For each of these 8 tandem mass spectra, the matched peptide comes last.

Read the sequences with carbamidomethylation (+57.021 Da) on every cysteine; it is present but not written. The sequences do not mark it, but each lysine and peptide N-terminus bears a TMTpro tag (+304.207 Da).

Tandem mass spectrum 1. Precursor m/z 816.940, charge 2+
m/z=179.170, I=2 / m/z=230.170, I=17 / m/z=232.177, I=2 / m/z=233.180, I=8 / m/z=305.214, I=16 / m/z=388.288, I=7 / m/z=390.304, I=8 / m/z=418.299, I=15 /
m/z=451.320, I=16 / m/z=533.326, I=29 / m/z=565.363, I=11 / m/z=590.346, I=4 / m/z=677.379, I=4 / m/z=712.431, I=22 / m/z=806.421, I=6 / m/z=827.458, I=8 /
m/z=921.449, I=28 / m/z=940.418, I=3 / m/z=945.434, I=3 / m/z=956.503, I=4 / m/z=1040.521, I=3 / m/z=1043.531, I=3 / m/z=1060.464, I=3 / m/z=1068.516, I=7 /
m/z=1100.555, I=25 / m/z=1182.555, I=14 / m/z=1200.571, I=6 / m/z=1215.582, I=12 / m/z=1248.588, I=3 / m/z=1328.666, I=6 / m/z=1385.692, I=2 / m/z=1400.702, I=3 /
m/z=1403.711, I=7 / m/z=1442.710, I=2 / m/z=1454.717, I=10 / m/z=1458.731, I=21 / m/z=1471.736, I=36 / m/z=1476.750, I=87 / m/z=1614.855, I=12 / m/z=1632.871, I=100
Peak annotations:
451.320	y1
565.363	y2
712.431	y3
827.458	y4
956.503	y5
1043.531	y6
1100.555	y7
1215.582	y8
418.299	b1
533.326	b2
590.346	b3
677.379	b4
806.421	b5
921.449	b6
1068.516	b7
1182.555	b8
390.304	a1
1040.521	a7
1632.871	prec
305.214	cleaved tag
Candidate: LDGSEDFNK
ID confidence: very high
Formula: C59[13C]14H115N13[15N]4O24 | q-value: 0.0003 | Organism: Python bivittatus

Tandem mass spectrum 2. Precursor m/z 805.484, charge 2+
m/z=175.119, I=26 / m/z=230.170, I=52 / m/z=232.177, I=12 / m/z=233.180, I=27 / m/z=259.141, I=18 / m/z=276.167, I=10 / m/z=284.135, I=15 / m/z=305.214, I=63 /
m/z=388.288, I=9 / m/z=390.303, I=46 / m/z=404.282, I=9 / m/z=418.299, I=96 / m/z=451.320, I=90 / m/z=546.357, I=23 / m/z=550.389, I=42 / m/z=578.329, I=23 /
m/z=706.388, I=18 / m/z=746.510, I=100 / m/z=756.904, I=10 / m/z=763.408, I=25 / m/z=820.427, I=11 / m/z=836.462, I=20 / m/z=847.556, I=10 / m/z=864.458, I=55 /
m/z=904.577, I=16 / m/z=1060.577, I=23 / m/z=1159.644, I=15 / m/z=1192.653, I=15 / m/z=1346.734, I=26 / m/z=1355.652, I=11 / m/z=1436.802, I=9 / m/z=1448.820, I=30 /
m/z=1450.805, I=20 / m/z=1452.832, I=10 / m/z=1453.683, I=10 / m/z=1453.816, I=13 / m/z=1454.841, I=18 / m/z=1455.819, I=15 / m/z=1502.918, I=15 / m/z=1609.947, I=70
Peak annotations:
451.320	y1
550.389	y2
746.510	y4
847.556	y5
904.577	y6
418.299	b1
578.329	b2
706.388	b3
763.408	b4
864.458	b5
1060.577	b7
1159.644	b8
390.303	a1
836.462	a5
305.214	cleaved tag
Candidate: ICQGTPVVK
ID confidence: very high
Formula: C59[13C]14H126N14[15N]4O19S | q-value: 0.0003 | Organism: Python bivittatus

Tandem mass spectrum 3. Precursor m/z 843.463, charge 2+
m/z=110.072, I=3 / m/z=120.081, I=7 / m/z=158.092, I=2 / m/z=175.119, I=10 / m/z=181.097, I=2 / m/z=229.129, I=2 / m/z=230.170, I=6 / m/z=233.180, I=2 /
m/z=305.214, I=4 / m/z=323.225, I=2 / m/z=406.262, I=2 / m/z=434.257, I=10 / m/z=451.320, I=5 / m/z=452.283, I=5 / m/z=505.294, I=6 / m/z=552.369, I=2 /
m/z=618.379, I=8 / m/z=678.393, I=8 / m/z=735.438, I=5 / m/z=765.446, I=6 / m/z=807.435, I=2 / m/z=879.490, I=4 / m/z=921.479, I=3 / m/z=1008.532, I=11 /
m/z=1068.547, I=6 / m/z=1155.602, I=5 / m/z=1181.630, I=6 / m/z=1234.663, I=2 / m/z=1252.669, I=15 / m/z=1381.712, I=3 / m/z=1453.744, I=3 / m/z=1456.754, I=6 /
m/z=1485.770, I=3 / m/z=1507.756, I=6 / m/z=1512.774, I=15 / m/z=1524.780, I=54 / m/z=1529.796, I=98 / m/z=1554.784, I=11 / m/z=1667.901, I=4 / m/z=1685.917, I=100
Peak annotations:
175.119	y1
678.393	y6
807.435	y7
921.479	y8
1068.547	y9
1181.630	y10
1252.669	y11
434.257	b1
505.294	b2
618.379	b3
765.446	b4
879.490	b5
1008.532	b6
1155.602	b7
158.092	y1-17
229.129	y2-17
1234.663	y11-18
406.262	a1
1685.917	prec
120.081	F immonium
305.214	cleaved tag
Candidate: EALFNEFITAAR
ID confidence: very high
Formula: C71[13C]7H121N17[15N]2O22 | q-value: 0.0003 | Organism: Python bivittatus

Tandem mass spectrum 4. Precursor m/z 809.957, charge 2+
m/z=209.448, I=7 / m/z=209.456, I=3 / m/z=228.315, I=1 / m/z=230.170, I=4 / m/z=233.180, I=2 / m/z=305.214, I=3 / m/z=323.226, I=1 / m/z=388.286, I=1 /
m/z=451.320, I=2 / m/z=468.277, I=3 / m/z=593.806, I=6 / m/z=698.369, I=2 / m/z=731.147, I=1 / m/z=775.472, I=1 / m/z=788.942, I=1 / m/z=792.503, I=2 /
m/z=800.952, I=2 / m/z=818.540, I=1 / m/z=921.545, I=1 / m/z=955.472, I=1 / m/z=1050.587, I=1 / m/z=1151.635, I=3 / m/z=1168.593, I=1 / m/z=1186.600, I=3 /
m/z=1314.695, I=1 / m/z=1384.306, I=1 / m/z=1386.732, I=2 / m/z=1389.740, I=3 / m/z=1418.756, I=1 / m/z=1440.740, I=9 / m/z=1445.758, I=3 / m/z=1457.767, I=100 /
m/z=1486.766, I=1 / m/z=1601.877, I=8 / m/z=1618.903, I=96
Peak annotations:
451.320	y1
792.503	y4
921.545	y5
1050.587	y6
1151.635	y7
468.277	b1
698.369	b3
955.472	b5
1168.593	b7
775.472	y4-17
800.952	prec-18^2
1618.903	prec
305.214	cleaved tag
Candidate: YTEEQGRK
ID confidence: high
Formula: C58[13C]14H117N15[15N]4O22 | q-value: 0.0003 | Organism: Python bivittatus

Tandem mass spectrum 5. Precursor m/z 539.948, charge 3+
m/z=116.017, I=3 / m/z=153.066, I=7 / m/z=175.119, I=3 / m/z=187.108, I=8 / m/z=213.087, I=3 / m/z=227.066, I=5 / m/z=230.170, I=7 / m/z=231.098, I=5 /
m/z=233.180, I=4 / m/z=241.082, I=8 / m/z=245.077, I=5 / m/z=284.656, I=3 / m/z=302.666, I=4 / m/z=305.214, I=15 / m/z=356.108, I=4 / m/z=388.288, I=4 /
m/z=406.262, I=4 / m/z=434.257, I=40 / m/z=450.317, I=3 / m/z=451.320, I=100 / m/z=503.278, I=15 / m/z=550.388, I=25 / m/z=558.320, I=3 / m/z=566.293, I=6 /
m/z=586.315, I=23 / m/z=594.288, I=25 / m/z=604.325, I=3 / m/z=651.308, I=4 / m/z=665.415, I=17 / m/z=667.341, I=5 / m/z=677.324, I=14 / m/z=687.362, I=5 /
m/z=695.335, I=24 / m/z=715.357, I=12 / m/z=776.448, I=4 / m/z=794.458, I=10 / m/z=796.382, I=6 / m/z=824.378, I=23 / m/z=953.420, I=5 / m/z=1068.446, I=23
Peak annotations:
451.320	y1
550.388	y2
665.415	y3
794.458	y4
434.257	b1
594.288	b2
695.335	b3
824.378	b4
953.420	b5
1068.446	b6
776.448	y4-18
677.324	b3-18
406.262	a1
566.293	a2
667.341	a3
796.382	a4
213.087	internal TE-18
227.066	internal ED-18
231.098	internal TE
245.077	internal ED
305.214	cleaved tag
Candidate: ECTEEDVK
ID confidence: very high
Formula: C55[13C]14H114N12[15N]4O25S | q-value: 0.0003 | Organism: Python bivittatus

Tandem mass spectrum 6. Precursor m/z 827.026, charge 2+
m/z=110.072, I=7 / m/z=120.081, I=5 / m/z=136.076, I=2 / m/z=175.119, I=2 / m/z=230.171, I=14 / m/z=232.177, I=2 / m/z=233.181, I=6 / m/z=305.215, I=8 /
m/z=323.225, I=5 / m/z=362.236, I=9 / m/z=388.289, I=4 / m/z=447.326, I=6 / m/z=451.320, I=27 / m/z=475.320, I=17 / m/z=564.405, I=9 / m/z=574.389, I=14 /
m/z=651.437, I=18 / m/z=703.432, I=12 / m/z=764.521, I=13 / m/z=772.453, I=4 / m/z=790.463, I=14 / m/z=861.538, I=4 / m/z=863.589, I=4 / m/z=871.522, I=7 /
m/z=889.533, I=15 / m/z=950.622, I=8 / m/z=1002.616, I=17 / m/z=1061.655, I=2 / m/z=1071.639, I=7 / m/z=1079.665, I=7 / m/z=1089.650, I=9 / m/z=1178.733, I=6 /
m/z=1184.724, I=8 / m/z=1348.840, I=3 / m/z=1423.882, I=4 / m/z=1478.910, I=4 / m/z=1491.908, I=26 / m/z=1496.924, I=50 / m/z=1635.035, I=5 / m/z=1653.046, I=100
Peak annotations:
451.320	y1
564.405	y2
651.437	y3
764.521	y4
863.589	y5
950.622	y6
1079.665	y7
1178.733	y8
362.236	b1
475.320	b2
574.389	b3
703.432	b4
790.463	b5
889.533	b6
1002.616	b7
1089.650	b8
1061.655	y7-18
772.453	b5-18
871.522	b6-18
1071.639	b8-18
1184.724	b9-18
447.326	a2
861.538	a6
1653.046	prec
305.215	cleaved tag
Candidate: GIVESVLSLK
ID confidence: very high
Formula: C63[13C]14H135N13[15N]4O21 | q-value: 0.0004 | Organism: Python bivittatus

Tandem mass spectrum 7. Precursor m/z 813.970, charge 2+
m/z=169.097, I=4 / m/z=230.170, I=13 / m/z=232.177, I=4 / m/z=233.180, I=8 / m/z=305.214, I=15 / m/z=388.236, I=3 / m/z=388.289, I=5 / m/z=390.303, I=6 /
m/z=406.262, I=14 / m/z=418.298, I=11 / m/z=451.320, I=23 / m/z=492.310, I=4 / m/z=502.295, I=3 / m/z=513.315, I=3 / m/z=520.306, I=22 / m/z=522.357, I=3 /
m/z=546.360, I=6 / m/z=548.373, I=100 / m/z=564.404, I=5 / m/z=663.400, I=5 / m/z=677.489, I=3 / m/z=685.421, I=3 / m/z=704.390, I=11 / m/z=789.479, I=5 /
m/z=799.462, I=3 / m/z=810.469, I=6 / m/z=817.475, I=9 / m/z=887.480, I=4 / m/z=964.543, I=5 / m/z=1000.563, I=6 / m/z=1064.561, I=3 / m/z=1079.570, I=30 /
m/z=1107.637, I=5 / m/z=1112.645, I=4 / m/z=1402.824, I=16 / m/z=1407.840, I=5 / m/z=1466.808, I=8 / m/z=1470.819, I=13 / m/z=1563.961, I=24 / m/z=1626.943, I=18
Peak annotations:
451.320	y1
548.373	y2
663.400	y3
810.469	y4
1107.637	y7
406.262	b1
520.306	b2
704.390	b4
817.475	b5
964.543	b6
1079.570	b7
502.295	b2-18
799.462	b5-18
492.310	a2
789.479	a5
1626.943	prec
305.214	cleaved tag
Candidate: TNPSIFDPK
ID confidence: very high
Formula: C62[13C]14H121N13[15N]4O21 | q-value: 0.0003 | Organism: Python bivittatus

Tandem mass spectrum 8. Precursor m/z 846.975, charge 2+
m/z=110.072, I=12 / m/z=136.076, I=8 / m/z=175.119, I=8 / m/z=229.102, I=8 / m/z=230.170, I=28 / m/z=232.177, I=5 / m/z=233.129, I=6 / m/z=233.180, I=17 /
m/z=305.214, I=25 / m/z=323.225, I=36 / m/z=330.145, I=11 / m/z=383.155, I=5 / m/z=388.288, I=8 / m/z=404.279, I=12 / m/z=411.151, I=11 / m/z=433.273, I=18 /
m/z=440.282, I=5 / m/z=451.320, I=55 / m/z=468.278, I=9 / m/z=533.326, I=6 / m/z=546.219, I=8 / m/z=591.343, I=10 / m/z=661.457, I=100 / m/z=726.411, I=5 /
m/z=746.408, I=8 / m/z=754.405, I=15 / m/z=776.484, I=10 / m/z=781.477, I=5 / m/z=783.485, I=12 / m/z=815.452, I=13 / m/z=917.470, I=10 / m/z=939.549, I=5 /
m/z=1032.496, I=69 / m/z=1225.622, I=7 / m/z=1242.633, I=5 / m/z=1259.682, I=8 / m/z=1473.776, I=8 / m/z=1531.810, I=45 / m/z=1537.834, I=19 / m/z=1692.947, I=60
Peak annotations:
451.320	y1
661.457	y3
776.484	y4
939.549	y5
433.273	b1
591.343	b3
754.405	b4
917.470	b5
1032.496	b6
1242.633	b8
726.411	a4
1692.947	prec
136.076	Y immonium
305.214	cleaved tag
Candidate: QGTYYDPIK
ID confidence: very high
Formula: C66[13C]14H123N13[15N]4O22 | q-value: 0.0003 | Organism: Python bivittatus

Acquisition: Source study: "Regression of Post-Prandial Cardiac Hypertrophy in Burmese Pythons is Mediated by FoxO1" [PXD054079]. The sample under study is from Python bivittatus. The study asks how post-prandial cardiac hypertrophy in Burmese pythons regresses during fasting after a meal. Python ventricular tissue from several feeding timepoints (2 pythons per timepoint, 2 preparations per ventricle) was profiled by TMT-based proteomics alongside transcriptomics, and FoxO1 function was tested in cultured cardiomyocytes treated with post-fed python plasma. The sample was digested using trypsin. Data were collected on Q Exactive HF-X. These are deconvoluted peaks, so an ion of higher charge, the precursor included, can appear at its 1+ m/z.